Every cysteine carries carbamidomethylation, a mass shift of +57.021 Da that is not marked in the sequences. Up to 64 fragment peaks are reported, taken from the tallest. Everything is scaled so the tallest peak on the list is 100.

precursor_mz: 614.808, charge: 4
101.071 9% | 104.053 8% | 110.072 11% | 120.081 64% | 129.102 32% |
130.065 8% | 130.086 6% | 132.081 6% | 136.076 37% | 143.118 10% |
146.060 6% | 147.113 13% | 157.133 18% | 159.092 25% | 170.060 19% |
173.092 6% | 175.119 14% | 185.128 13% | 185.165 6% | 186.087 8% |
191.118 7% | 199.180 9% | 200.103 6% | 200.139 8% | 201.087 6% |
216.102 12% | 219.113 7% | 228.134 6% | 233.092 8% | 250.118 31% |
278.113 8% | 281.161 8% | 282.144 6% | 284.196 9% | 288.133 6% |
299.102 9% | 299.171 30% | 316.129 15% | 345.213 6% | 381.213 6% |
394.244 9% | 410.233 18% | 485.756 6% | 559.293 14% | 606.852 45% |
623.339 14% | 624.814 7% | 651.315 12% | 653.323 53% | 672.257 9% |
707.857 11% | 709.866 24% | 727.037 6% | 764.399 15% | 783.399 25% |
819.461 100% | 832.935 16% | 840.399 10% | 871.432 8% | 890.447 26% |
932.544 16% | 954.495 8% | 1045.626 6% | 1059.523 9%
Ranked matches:
1. NYAEAKDVFLGMFLYEYARR: 99%
PTMs: none
Elemental formula: C114H166N28O31S
Monoisotopic mass: 2455.1995 Da
Intensity explained: 36%
Backbone bonds with an ion: 11 of 19
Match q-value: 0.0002
Protein match: Albumin (ALB, P02768)
Protein's organism: Homo sapiens
Observed mass: 2455.203 Da
Annotation: 104.053 = immonium M, 120.081 = immonium F, 136.076 = immonium Y, 175.119 = y1, 250.118 = a2, 278.113 = b2, 485.756 = y7²⁺, 559.293 = y8²⁺, 624.814 = y9²⁺, 653.323 = y10²⁺, 709.866 = y11²⁺, 727.037 = y18³⁺, 783.399 = y12²⁺, 832.935 = y13²⁺, 840.399 = y6-NH3, 890.447 = y14²⁺, 954.495 = y15²⁺

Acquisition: The study covers Homo sapiens and Mycobacterium tuberculosis H37Rv. Conditions of this sample: material: exhaled breath condensate; extract: total protein, trypsin digest. The protease used was trypsin. The mass spectrometer was Q Exactive HF-X.